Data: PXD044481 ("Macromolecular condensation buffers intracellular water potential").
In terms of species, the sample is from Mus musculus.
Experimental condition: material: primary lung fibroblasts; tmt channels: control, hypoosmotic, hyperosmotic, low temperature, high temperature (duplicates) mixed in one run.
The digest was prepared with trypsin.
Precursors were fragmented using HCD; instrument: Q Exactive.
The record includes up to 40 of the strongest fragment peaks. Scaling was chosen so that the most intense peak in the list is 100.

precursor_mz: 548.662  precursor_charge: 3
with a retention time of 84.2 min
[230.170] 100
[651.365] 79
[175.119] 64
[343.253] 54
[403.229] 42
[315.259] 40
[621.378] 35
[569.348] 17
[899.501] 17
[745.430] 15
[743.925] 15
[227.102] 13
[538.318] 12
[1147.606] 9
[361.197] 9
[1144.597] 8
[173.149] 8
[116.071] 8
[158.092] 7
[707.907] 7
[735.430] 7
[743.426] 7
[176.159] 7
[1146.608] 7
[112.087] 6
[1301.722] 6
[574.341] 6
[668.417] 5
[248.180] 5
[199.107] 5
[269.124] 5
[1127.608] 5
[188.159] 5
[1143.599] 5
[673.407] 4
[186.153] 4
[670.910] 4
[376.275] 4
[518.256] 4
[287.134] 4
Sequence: [+229.1629]-LPEVTK[+229.1629]DVER
Assignment confidence: almost certain, 99%
Alternatives: none
Monoisotopic mass: 1642.9660 Da
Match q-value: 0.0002
Protein: Serpin H1 (Serpinh1, P19324)
Peaks accounted for: tag ion at 230.170 | y9++ at 651.365 | y1 at 175.119 | b1 at 343.253 | y3 at 403.229 | a1 at 315.259 | b7++ at 621.378 | b3 at 569.348 | PEVTK[+229.1629]D internal at 899.501 | PE internal at 227.102 | y7++ at 538.318 | y1-NH3 at 158.092 | b9++ at 735.430 | immonium R-NH3 at 112.087 | y9 at 1301.722 | TK[+229.1629]D internal at 574.341 | b4 at 668.417 | PE-CO internal at 199.107 | VTK[+229.1629]D internal at 673.407 | b8++ at 670.910 | y4 at 518.256 | y2-NH3 at 287.134